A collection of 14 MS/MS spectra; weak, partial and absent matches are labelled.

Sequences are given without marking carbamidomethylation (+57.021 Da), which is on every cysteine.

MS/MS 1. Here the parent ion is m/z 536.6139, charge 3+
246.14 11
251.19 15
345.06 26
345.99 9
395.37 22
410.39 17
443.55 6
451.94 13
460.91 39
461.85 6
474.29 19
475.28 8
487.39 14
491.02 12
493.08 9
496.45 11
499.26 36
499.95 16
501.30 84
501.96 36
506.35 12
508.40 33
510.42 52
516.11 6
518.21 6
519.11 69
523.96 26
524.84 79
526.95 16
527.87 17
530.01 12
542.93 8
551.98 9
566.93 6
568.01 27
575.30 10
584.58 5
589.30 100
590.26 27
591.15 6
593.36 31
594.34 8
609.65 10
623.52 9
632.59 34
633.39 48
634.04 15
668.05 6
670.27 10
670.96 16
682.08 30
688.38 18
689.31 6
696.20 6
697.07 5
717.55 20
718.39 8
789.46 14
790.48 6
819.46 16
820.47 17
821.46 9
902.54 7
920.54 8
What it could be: {"LHGVVSPETVDEVAR": "firm"}
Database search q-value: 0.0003
Labelled peaks: 246.14 y2 | 474.29 y4 | 589.30 y5 | 688.38 y6 | 789.46 y7 | 395.37 y7^2 | 508.40 y9^2 | 551.98 y10^2 | 251.19 b2 | 506.35 b5 | 593.36 b6 | 819.46 b8 | 410.39 b8^2 | 920.54 b9 | 460.91 b9^2 | 510.42 b10^2 | 568.01 b11^2 | 632.59 b12^2 | 682.08 b13^2 | 717.55 b14^2 | 542.93 y10-H2O^2 | 575.30 b6-H2O | 902.54 b9-H2O | 451.94 b9-H2O^2 | 501.30 b10-H2O^2 | 623.52 b12-H2O^2 | 499.26 y14^3 or y9-H2O^2 | 475.28 y4 iso1 | 590.26 y5 iso1 | 594.34 b6 iso1 | 689.31 y6 iso1 | 790.48 y7 iso1

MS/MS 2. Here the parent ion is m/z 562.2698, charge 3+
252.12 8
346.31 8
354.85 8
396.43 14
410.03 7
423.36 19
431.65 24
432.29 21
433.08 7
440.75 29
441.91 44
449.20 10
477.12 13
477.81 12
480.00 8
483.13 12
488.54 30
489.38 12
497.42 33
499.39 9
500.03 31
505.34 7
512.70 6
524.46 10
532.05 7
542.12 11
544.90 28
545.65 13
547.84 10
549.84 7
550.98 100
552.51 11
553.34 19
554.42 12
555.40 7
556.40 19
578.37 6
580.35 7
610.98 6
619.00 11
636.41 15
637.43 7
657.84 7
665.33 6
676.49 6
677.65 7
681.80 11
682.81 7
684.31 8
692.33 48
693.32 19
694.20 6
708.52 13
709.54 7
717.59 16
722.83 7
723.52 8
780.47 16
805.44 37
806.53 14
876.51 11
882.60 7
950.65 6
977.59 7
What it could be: {"NHKEAQTAINEMNGK": "firm"}
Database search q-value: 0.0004
Labelled peaks: 449.20 y4 | 578.37 y5 | 692.33 y6 | 805.44 y7 | 876.51 y8 | 977.59 y9 | 553.34 y10^2 | 717.59 y13^2 | 524.46 y14^3 | 252.12 b2 | 580.35 b5 | 354.85 b6^2 | 440.75 b8^2 | 497.42 b9^2 | 619.00 b11^2 | 684.31 b12^2 | 396.43 b7-H2O^2 | 708.52 b6 or y13-H2O^2 | 556.40 p-H2O^3 | 693.32 y6 iso1 | 806.53 y7 iso1

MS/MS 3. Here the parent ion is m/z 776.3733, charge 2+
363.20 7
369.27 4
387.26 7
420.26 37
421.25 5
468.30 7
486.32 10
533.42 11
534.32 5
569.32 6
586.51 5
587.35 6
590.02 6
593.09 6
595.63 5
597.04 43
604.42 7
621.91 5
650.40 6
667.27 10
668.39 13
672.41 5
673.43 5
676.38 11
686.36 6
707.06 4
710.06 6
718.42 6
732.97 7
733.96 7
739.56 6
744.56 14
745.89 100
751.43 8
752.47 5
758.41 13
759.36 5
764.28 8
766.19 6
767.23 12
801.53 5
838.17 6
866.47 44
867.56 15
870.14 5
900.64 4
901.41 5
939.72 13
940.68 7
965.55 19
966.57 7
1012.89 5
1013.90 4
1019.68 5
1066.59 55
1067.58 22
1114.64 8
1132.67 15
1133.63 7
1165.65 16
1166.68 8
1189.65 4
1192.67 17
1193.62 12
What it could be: {"SLGEVTVDM[Oxidation]AIGGMR": "firm"}
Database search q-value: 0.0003
Labelled peaks: 363.20 y3 | 420.26 y4 | 533.42 y5 | 604.42 y6 | 751.43 y7 | 866.47 y8 | 965.55 y9 | 1066.59 y10 | 1165.65 y11 | 676.38 y13^2 | 732.97 y14^2 | 387.26 b4 | 486.32 b5 | 686.36 b7 | 801.53 b8 | 1019.68 b10 | 1132.67 b11 | 1189.65 b12 | 369.27 b4-H2O | 468.30 b5-H2O | 569.32 b6-H2O | 668.39 b7-H2O | 1114.64 b11-H2O | 767.23 p-H2O^2 | 421.25 y4 iso1 | 534.32 y5 iso1 | 752.47 y7 iso1 | 867.56 y8 iso1 | 966.57 y9 iso1 | 1067.58 y10 iso1 | 1133.63 b11 iso1 | 1166.68 y11 iso1

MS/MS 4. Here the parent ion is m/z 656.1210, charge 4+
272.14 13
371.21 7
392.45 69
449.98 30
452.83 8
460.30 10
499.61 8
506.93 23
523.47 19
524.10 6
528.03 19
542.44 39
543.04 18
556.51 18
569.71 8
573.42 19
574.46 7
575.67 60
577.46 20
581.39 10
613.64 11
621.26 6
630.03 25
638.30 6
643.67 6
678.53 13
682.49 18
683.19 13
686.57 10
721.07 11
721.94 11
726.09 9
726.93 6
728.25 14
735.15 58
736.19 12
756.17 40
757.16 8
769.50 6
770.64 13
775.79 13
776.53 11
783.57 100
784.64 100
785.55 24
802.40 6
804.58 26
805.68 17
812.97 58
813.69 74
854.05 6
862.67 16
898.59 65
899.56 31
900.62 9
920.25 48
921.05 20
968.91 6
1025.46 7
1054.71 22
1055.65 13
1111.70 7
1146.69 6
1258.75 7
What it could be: {"IIKDVAENEVFPLVGVDPLIEIAK": "firm"}
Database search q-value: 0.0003
Labelled peaks: 460.30 y4 | 573.42 y5 | 686.57 y6 | 783.57 y7 | 392.45 y7^2 | 898.59 y8 | 449.98 y8^2 | 499.61 y9^2 | 1054.71 y10 | 528.03 y10^2 | 577.46 y11^2 | 682.49 y13^2 | 756.17 y14^2 | 769.50 b7 | 506.93 b9^2 | 1111.70 b10 | 1258.75 b11 | 630.03 b11^2 | 678.53 b12^2 | 735.15 b13^2 | 784.64 b14^2 | 812.97 b15^2 | 862.67 b16^2 | 920.25 b17^2 | 968.91 b18^2 | 1025.46 b19^2 | 726.09 b13-H2O^2 | 556.51 b10^2 or y5-NH3 | 574.46 y5 iso1 | 899.56 y8 iso1 | 1055.65 y10 iso1

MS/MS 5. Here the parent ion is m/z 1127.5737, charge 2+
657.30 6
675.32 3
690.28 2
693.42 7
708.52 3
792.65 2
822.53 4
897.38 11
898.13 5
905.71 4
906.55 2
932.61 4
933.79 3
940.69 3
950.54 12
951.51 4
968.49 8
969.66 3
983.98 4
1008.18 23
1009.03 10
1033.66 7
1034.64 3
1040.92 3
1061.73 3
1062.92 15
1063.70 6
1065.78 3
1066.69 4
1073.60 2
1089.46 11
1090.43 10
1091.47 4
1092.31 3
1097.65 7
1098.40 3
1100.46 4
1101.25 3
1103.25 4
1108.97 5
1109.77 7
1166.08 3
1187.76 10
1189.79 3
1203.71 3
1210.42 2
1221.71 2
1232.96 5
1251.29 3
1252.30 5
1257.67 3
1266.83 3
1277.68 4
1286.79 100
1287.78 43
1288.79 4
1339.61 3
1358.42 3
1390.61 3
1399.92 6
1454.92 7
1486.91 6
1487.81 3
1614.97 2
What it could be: {"LESYFQSIPGVQLVACSTVR": "good"}
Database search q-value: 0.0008
Labelled peaks: 693.42 y6 | 905.71 y8 | 1033.66 y9 | 1189.79 y11 | 1286.79 y12 | 1399.92 y13 | 1486.91 y14 | 968.49 b8 | 1221.71 b11 | 950.54 b8-H2O | 1203.71 b11-H2O | 906.55 y8 iso1 | 969.66 b8 iso1 | 1034.64 y9 iso1 | 1287.78 y12 iso1 | 1487.81 y14 iso1

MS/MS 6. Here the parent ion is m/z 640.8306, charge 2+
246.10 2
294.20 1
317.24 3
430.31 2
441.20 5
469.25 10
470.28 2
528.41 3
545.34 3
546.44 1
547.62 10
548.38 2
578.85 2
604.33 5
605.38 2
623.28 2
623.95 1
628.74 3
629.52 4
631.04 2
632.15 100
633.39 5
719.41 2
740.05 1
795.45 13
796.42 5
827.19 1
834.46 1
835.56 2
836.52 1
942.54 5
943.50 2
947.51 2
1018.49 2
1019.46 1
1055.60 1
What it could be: {"QPIFYSDIAAR": "firm"}
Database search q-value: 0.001
Labelled peaks: 317.24 y3 | 430.31 y4 | 545.34 y5 | 795.45 y7 | 942.54 y8 | 469.25 b4-NH3 | 947.51 b8-NH3 | 632.15 p-H2O^2 | 470.28 b4-NH3 iso1 | 796.42 y7 iso1 | 943.50 y8 iso1

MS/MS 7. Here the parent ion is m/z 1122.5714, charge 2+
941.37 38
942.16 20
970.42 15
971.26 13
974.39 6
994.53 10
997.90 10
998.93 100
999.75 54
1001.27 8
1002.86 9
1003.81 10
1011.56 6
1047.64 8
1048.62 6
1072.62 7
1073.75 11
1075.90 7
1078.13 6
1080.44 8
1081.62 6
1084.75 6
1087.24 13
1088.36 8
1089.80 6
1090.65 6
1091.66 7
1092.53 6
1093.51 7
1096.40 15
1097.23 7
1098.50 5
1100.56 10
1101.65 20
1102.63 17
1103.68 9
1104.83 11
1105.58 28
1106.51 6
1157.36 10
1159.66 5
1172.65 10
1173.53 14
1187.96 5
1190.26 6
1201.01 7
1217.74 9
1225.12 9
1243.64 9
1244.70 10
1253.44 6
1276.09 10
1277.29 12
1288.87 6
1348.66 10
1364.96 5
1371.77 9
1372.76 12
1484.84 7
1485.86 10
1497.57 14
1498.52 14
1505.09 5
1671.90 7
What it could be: {"SYLPLWLQAAGYQTYWVGK": "good"}
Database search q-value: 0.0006
Labelled peaks: 1101.65 y9 | 1172.65 y10 | 1243.64 y11 | 1371.77 y12 | 1484.84 y13 | 941.37 y16^2 | 1072.62 b9 | 1102.63 y9 iso1

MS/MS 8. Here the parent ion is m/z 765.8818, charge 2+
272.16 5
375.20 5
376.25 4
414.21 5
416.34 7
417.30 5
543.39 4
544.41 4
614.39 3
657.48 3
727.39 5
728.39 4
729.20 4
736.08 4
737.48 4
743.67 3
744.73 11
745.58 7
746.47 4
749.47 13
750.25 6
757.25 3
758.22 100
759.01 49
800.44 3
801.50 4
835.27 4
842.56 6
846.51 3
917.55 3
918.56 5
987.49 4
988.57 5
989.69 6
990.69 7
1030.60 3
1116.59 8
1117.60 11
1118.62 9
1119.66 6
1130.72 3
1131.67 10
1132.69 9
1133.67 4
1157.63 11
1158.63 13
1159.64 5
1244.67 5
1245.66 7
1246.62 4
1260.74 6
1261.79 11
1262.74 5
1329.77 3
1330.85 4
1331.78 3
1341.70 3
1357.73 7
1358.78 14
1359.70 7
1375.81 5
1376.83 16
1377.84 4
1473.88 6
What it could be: {"RGAEELANWESLR": "tentative"}
Labelled peaks: 375.20 y3 | 988.57 y8 | 1117.60 y9 | 414.21 b4 | 543.39 b5 | 727.39 b7 | 1357.73 y12-NH3 | 1118.62 y9 iso1

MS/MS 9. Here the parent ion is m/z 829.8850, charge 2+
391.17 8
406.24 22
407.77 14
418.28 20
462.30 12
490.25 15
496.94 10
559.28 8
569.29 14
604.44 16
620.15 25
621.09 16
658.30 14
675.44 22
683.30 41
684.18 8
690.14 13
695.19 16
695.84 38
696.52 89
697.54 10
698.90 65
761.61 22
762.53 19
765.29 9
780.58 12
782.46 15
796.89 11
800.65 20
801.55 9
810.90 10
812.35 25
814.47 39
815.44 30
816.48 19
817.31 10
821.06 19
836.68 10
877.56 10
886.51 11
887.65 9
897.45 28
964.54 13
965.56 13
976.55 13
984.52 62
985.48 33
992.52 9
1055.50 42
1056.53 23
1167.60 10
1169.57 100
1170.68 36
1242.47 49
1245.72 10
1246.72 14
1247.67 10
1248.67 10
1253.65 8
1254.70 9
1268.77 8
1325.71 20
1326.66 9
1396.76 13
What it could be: {"VYAGVNASDVNYSSGR": "firm"}
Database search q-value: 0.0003
Labelled peaks: 406.24 y4 | 569.29 y5 | 683.30 y6 | 782.46 y7 | 897.45 y8 | 984.52 y9 | 1055.50 y10 | 1169.57 y11 | 1268.77 y12 | 1325.71 y13 | 1396.76 y14 | 698.90 y14^2 | 780.58 y15^2 | 391.17 b4 | 490.25 b5 | 604.44 b6 | 675.44 b7 | 877.56 b9 | 976.55 b10 | 1253.65 b12 | 658.30 b7-NH3 | 462.30 a5 | 821.06 p-H2O^2 | 684.18 y6 iso1 | 985.48 y9 iso1 | 1056.53 y10 iso1 | 1170.68 y11 iso1 | 1326.66 y13 iso1

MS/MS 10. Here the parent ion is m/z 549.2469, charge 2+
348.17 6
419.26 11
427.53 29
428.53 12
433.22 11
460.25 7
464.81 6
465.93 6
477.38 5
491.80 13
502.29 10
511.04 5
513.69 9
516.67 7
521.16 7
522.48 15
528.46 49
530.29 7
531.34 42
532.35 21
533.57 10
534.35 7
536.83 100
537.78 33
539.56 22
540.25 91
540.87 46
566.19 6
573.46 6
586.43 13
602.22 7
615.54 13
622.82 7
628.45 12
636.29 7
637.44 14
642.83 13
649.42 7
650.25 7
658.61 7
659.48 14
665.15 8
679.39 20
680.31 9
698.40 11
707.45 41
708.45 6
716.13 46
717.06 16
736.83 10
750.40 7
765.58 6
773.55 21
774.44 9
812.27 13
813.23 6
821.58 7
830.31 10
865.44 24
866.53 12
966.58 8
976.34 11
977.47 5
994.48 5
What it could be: {"MTDAFVEER": "firm"}
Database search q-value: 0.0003
Labelled peaks: 433.22 y3 | 679.39 y5 | 750.40 y6 | 865.44 y7 | 966.58 y8 | 348.17 b3 | 419.26 b4 | 566.19 b5 | 665.15 b6 | 540.25 p-H2O^2 | 680.31 y5 iso1 | 866.53 y7 iso1

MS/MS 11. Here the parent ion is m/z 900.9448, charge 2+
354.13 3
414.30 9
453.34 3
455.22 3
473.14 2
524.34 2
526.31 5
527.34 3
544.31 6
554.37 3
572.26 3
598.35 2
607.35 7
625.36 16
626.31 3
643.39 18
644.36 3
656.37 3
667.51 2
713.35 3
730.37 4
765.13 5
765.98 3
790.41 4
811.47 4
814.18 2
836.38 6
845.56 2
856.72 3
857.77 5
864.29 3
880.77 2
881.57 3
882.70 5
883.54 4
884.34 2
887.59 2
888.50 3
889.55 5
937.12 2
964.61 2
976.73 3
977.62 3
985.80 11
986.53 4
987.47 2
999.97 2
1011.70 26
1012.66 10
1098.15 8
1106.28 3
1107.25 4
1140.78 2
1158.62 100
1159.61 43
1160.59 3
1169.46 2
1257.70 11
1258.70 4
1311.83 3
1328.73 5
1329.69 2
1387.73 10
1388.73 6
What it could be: {"ATSAAAAVPSGSSDDVPVAK": "good"}
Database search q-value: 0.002
Labelled peaks: 414.30 y4 | 1158.62 y12 | 1257.70 y13 | 1328.73 y14 | 544.31 b7 | 643.39 b8 | 1387.73 b16 | 455.22 b6-H2O | 526.31 b7-H2O | 625.36 b8-H2O | 644.36 b8 iso1 | 1159.61 y12 iso1 | 1258.70 y13 iso1 | 1329.69 y14 iso1 | 1388.73 b16 iso1

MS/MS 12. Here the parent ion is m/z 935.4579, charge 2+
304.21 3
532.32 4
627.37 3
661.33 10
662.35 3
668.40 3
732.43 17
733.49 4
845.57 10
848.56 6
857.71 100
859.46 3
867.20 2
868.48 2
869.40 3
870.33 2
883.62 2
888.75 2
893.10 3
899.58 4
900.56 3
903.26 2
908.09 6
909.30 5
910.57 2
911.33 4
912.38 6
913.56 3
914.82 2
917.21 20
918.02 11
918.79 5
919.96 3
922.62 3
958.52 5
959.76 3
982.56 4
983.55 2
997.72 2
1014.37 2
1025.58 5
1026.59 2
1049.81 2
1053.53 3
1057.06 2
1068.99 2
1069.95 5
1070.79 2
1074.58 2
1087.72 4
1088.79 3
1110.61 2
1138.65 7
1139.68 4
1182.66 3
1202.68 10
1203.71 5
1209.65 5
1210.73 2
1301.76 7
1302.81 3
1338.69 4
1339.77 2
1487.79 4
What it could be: {"GVPEWVDELLAELDER": "firm"}
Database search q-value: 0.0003
Labelled peaks: 304.21 y2 | 532.32 y4 | 661.33 y5 | 732.43 y6 | 845.57 y7 | 958.52 y8 | 1087.72 y9 | 1202.68 y10 | 1301.76 y11 | 1487.79 y12 | 857.71 y14^2 | 668.40 b6 | 912.38 b8 | 1025.58 b9 | 1138.65 b10 | 1209.65 b11 | 1338.69 b12 | 1110.61 a10 | 662.35 y5 iso1 | 733.49 y6 iso1 | 913.56 b8 iso1 | 1026.59 b9 iso1 | 1088.79 y9 iso1 | 1139.68 b10 iso1 | 1203.71 y10 iso1 | 1210.73 b11 iso1 | 1302.81 y11 iso1 | 1339.77 b12 iso1

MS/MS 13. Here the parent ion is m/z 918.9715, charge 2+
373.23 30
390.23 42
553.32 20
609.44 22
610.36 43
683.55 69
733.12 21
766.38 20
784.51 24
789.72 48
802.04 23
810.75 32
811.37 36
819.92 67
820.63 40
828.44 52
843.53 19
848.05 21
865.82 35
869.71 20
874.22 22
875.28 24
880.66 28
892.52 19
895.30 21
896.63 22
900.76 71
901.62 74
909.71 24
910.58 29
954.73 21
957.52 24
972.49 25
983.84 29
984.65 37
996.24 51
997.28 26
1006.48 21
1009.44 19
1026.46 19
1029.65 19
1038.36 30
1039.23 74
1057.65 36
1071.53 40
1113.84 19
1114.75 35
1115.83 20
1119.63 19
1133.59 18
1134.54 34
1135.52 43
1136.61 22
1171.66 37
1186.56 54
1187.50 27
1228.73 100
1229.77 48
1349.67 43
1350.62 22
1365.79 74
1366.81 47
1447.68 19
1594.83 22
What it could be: {"CVLVHGGGPEINSWLAK": "firm"}
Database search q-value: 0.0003
Labelled peaks: 1057.65 y9 | 1114.75 y10 | 1171.66 y11 | 1228.73 y12 | 1365.79 y13 | 683.55 y13^2 | 733.12 y14^2 | 789.72 y15^2 | 373.23 b3 | 609.44 b5 | 1006.48 b10 | 1119.63 b11 | 1115.83 y10 iso1 | 1229.77 y12 iso1 | 1366.81 y13 iso1

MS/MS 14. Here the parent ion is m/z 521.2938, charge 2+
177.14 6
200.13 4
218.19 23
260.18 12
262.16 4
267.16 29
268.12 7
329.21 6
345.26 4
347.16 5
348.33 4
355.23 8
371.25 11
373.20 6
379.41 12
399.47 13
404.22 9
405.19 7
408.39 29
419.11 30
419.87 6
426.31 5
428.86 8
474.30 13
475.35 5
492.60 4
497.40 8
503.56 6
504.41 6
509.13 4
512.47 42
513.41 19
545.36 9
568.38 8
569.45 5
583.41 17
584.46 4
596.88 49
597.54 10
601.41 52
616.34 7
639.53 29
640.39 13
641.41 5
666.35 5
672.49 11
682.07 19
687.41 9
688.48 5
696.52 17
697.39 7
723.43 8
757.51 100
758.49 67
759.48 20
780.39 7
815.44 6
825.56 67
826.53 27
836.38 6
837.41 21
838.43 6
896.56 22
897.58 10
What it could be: {"LIQAAAPAMR": "good"}
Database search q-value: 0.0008
Labelled peaks: 474.30 y4 | 545.36 y5 | 616.34 y6 | 687.41 y7 | 815.44 y8 | 355.23 b3 | 426.31 b4 | 497.40 b5 | 568.38 b6 | 408.39 b4-H2O or y8^2 | 512.47 p-H2O^2 | 475.35 y4 iso1 | 688.48 y7 iso1

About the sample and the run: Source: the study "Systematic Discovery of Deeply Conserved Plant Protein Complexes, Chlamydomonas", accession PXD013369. The origin of the sample is Chlamydomonas reinhardtii. Protease for the digest: trypsin. Fragment tolerance: 0.5 m/z.